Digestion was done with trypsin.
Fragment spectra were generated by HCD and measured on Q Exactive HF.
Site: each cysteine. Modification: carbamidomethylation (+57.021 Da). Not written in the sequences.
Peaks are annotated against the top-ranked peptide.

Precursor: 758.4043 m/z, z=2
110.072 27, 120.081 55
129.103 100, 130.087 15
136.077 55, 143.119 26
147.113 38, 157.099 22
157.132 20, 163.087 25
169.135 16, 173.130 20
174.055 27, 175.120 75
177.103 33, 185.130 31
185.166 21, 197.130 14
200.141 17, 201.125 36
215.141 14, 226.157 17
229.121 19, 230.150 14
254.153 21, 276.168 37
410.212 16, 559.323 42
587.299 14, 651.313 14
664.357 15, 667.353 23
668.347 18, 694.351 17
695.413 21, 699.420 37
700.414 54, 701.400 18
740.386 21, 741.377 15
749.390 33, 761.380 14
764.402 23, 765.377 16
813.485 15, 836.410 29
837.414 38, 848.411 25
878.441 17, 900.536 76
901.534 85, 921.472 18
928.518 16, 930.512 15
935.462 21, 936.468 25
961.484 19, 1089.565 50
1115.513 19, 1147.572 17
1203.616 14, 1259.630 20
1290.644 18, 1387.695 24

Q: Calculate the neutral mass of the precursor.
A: Neutral mass: 1514.794 Da; formula: (m/z − 1.00728) × 2.

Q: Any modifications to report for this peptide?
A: No, nothing to report.

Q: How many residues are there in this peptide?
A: Length: 12 residues.

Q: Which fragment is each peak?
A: 120.08 imm F, 175.12 y1, 226.16 b2, 694.35 y11(2+), 749.39 precursor-H2O(2+), 921.47 y6, 1089.57 y8, 1203.62 y9, 1290.64 y10, 1387.70 y11

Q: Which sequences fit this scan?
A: KPSNPAFWWINR (0.99)

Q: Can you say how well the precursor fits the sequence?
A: Theory gives m/z 758.3964; the error is then +10.4 ppm.

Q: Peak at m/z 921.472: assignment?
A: mz=921.472; ion=y6; description=the last 6 residues (FWWINR), charge 1+

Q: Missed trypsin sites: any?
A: No site was missed.

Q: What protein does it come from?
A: Acyl-coenzyme A synthetase ACSM3, mitochondrial (ACSM3, Q53FZ2), residues 77 to 88.